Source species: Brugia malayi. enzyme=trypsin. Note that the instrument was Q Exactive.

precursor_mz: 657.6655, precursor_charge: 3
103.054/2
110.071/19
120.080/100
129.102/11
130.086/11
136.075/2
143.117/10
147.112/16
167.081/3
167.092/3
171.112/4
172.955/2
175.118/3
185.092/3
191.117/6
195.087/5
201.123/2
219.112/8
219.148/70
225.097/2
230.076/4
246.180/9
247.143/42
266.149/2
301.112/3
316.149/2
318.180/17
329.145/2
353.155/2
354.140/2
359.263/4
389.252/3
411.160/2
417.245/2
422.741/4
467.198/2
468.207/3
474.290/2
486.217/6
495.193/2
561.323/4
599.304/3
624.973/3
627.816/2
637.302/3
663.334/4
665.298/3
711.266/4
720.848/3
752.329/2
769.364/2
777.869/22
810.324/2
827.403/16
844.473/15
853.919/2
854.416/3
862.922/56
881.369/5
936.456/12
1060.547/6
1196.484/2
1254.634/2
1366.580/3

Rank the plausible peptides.
VFAVNDAGHSEPSVSDIVK
Posterior probability: 99%

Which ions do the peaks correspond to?
immonium H at 110.071, immonium F at 120.080, y1-H2O at 129.102, y1-NH3 at 130.086, internal AV-CO at 143.117, y1 at 147.112, internal PS-H2O at 167.081, internal GH-CO at 167.092, internal AV at 171.112, internal PS at 185.092, internal FA-CO at 191.117, internal GH at 195.087, internal FA at 219.112, a2 at 219.148, internal HS at 225.097, internal ND at 230.076, y2 at 246.180, b2 at 247.143, internal NDA at 301.112, internal SDI at 316.149, b3 at 318.180, internal VND at 329.145, internal AGHS at 353.155, internal HSE at 354.140, y3 at 359.263, a4 at 389.252, internal GHSE at 411.160, b4 at 417.245, y8^2 at 422.741, y4 at 474.290, internal PSVSD at 486.217, y5 at 561.323, y11^2 at 599.304, y12^2 at 627.816, y13^2 at 663.334, y14^2 at 720.848, y15-NH3^2 at 769.364, y15^2 at 777.869, y16^2 at 827.403, y8 at 844.473, y17-H2O^2 at 853.919, y17-H2O^2 M+1 at 854.416, y17^2 at 862.922, y18^2 at 936.456, y10 at 1060.547, y12 at 1254.634

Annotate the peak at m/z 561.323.
The m/z 561.323 peak is y5, meaning the last 5 residues (SDIVK), charge 1+.

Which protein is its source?
non-specific serine/threonine protein kinase (bma-unc-22, A0A0K0JSP5), residues 5501 to 5519.

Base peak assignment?
The annotation at m/z 120.080 is immonium F, which stands for the immonium ion of phenylalanine.

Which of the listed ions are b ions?
b2, b3 and b4.